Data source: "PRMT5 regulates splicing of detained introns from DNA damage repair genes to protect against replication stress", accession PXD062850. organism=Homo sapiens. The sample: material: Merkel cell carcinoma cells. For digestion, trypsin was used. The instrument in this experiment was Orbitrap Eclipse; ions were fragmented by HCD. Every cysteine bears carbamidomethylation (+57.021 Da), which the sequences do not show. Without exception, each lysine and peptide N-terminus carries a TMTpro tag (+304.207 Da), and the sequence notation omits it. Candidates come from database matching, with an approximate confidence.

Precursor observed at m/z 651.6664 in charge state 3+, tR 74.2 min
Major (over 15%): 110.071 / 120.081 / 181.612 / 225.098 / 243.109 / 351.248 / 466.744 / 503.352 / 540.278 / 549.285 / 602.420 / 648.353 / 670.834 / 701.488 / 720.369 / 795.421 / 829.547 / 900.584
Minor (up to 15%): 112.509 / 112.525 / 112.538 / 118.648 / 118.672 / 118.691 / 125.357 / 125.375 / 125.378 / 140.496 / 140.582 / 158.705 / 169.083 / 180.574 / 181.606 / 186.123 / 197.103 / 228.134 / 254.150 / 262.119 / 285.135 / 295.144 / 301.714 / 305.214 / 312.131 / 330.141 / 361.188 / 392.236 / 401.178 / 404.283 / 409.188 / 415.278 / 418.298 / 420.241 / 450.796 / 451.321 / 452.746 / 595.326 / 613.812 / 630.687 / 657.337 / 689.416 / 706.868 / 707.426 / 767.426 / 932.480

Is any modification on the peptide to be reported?
No, nothing to report.

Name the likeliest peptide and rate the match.
DEVFHFFNVLASHS (0.99)

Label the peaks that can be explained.
243.109 y2
330.141 y3
401.178 y4
420.241 b1
549.285 b2
648.353 b3
795.421 b4
932.480 b5
466.744 b5^2+
540.278 b6^2+
613.812 b7^2+
670.834 b8^2+
720.369 b9^2+
225.098 y2-H2O
312.131 y3-H2O
595.326 y6-H2O
767.426 a4
262.119 int(FN)
285.135 int(FH)
295.144 int(FF)
361.188 int(FNV)
409.188 int(FFN)
110.071 imm H
120.081 imm F
305.214 whole tag

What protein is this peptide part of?
E2F-associated phosphoprotein (EAPP, Q56P03), residues 272 to 285.

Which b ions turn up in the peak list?
b1, b2, b3, b4, b5, b6, b7, b8 and b9.

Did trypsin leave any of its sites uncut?
Missed sites: 0.

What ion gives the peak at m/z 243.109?
m/z: 243.109 | Ion: y2 | Description: the last 2 residues (HS), charge 1+